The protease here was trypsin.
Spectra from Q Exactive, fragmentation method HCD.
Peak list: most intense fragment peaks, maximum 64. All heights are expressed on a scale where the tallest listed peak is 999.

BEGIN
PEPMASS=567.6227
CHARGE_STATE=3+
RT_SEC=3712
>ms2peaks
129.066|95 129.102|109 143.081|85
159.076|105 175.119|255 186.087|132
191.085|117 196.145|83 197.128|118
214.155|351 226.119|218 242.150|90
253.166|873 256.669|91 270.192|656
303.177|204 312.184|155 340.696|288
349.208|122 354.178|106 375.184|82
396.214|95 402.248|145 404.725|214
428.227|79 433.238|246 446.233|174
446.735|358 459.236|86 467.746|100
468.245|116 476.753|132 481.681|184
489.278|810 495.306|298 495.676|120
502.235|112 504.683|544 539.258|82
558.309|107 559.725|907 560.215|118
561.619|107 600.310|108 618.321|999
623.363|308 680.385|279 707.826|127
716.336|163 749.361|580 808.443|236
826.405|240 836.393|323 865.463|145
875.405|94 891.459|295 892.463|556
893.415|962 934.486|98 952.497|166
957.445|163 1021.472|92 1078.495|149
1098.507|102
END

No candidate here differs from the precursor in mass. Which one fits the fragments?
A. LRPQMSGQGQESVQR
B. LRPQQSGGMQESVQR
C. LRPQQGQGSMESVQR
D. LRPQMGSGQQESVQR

C. The b and y ions that match come to 8 for A, 11 for B, 24 for C and 8 for D.

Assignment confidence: 0.99
Marked peaks:
y1 +R 175.119
y2 +Q 303.177
y3 +V 402.248
y4 +S 489.278
y5 +E 618.321
y6 +M 749.361
y6(2+) 375.184
y7 +S 836.393
y8 +G 893.415
y9 +Q 1021.472
y10 +G 1078.495
y13(2+) +PQQ 716.336
b2 +LR 270.192
b4 +PQ 495.306
b5 +Q 623.363
b5(2+) 312.184
b6 +G 680.385
b6(2+) 340.696
b7 +Q 808.443
b7(2+) 404.725
b8 +G 865.463
b8(2+) 433.238
b9 +S 952.497
b9(2+) 476.753
y5-H2O 600.310
y8-H2O 875.405
y9-H2O(2+) 502.235
y13-NH3(2+) 707.826
b2-NH3 253.166
b7-NH3(2+) 396.214
b9-H2O 934.486
b9-H2O(2+) 467.746
prec-H2O(3+) 561.619
int QG 186.087
int PQ 226.119
int PQQ 354.178
int PQQGQ 539.258
b9-H2O(2+) 13C 468.245